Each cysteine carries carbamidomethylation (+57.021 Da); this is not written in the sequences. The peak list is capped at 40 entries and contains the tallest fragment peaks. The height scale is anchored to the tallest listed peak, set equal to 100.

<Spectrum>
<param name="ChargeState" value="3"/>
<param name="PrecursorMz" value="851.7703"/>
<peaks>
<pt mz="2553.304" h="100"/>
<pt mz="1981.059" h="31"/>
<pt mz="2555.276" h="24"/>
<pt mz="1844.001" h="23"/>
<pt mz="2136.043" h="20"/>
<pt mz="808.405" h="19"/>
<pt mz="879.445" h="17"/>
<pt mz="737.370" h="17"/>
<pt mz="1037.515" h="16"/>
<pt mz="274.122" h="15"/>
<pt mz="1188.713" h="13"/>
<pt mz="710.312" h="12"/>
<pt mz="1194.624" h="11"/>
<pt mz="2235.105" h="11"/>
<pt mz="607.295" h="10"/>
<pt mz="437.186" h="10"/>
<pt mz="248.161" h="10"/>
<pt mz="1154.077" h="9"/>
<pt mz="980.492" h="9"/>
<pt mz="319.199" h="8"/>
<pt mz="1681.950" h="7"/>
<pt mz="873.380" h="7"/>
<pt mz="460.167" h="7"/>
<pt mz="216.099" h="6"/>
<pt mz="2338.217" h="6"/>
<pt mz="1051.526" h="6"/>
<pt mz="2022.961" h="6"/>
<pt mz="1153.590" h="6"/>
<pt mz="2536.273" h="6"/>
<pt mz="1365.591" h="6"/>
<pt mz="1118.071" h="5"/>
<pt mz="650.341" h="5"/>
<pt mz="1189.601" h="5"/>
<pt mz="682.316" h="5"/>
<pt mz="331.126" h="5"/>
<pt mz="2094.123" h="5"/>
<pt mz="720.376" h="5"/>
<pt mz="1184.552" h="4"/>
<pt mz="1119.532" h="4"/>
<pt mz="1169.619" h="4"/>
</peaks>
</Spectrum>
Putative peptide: SQDELHYTYLDTFGRPVLVATK
Chance of being right: 99%
Elemental formula: C116H177N29O36
Backbone bonds with an ion: 11 of 21
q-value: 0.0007
Protein match: Dolichyl-diphosphooligosaccharide--protein glycosyltransferase subunit 1 (rpn1, Q8AYB9)
Species: Danio rerio
Precursor neutral mass: 2552.289 Da
Order taken from the database: S1-Q2, T8-D11, T12-V17, T21-K22
Annotated peaks: 216.10: b2; 248.16: y2; 319.20: y3; 331.13: b3; 460.17: b4; 682.32: a6; 710.31: b6; 873.38: b7; 1118.07: b19++; 1153.59: b20++; 1169.62: y20++; 1188.71: y11; 1365.59: b11; 1844.00: y16; 1981.06: y17; 2022.96: b17; 2136.04: b18; 2235.11: b19; 2338.22: y20; 2553.30: precursor

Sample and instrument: The analysed material came from Danio rerio. Protease used: trypsin. The instrument used was Q Exactive HF. Fragment m/z values are singly charged equivalents where a charge could be assigned, and as recorded otherwise.